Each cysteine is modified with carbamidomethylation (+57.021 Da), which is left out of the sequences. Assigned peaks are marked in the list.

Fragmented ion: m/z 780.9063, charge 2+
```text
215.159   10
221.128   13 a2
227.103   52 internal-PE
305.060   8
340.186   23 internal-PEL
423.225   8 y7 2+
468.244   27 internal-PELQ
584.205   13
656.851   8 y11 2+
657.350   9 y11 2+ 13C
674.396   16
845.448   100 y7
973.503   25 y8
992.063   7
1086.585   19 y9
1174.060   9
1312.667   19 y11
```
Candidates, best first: {"FTPELQPK(lac)ASQSR": "35%", "something else": "65%"}
Measured neutral mass: 1559.798 Da

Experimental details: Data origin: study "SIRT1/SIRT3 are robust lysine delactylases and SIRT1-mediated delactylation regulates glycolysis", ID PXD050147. organism=Homo sapiens. Recorded for this sample: strain: HepG2; material: cells; health: hepatoblastoma; genotype: SIRT1 knockout; extract: lysine lactylation peptide enrichment (pan anti-Kla). Digestion was done with trypsin. The instrument in this experiment was Q Exactive HF; ions were fragmented by HCD.